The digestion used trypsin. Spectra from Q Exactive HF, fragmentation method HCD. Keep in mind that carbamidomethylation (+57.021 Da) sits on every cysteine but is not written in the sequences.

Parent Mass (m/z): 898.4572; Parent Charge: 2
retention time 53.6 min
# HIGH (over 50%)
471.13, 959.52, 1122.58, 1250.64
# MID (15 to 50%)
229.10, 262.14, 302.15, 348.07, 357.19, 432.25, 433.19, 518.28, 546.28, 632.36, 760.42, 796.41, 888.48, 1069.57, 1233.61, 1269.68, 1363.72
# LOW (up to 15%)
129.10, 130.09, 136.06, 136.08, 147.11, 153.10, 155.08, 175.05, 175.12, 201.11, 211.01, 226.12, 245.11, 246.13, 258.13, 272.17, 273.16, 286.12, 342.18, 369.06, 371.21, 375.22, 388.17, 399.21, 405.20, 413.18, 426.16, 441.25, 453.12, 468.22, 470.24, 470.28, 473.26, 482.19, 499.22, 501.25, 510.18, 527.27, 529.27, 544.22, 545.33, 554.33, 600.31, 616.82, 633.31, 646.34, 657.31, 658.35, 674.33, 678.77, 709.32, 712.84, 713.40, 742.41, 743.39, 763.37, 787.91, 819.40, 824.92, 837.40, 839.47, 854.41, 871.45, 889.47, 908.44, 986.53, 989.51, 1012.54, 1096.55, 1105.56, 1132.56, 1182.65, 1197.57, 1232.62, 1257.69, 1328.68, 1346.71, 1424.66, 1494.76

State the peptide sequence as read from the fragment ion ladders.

Charge 2+ and m/z 898.4572 put the neutral mass of the precursor at 1794.900 Da.

We read the y series from the C-terminus, starting from water plus a proton (19.018):
y1 147.11: +128.09 = K
y2 262.14: +115.03 = D
y3 375.22: +113.08 = L/I
y4 432.25: +57.03 = G
y5 545.33: +113.08 = L/I
y6 632.36: +87.03 = S
y7 760.42: +128.06 = Q
y8 888.48: +128.06 = Q
y9 959.52: +71.04 = A
y10 1122.58: +163.06 = Y
y11 1250.64: +128.06 = Q
y12 1363.72: +113.08 = L/I
y13 1494.76: +131.04 = M
Remaining mass between the last y ion and MH+: 301.15 = a gap, left open

Take a proton (1.007) as the start and read the b series from the N-terminus:
b? 302.15: +301.14 = a gap, left open
b? 433.19: +131.04 = M
b? 546.28: +113.09 = L/I
b? 674.33: +128.05 = Q
b? 837.40: +163.07 = Y
b? 908.44: +71.04 = A

The steps fix <301.14>MLQYAQQSLGLDK, where a mass stands for residues that they leave open. Any L could be I.

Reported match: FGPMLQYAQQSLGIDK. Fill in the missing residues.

301.14 = FGP (calculated 301.143)
Its calculated mass is 1794.897 Da, and the precursor gives 1794.900.

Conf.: 0.99
Identified fragments:
m/z 129.10: y1-H2O
m/z 130.09: y1-NH3
m/z 136.08: Imm-Y
m/z 147.11: y1
m/z 155.08: GP internal
m/z 201.11: PM-CO internal
m/z 229.10: PM internal
m/z 245.11: y2-NH3
m/z 262.14: y2
m/z 286.12: GPM internal
m/z 302.15: b3
m/z 342.18: PML internal
m/z 375.22: y3
m/z 399.21: GPML internal
m/z 405.20: a4
m/z 432.25: y4
m/z 433.19: b4
m/z 470.24: PMLQ internal
m/z 518.28: a5
m/z 545.33: y5
m/z 546.28: b5
m/z 616.82: y11-H2O(2+)
m/z 632.36: y6
m/z 633.31: PMLQY internal
m/z 646.34: a6
m/z 657.31: b6-NH3
m/z 674.33: b6
m/z 742.41: y7-H2O
m/z 743.39: y7-NH3
m/z 760.42: y7
m/z 787.91: y14-NH3(2+)
m/z 796.41: y14(2+)
m/z 824.92: y15(2+)
m/z 837.40: b7
m/z 871.45: y8-NH3
m/z 888.48: y8
m/z 908.44: b8
m/z 959.52: y9
m/z 1105.56: y10-NH3
m/z 1122.58: y10
m/z 1232.62: y11-H2O
m/z 1233.61: y11-NH3
m/z 1250.64: y11
m/z 1346.71: y12-NH3
m/z 1363.72: y12
m/z 1494.76: y13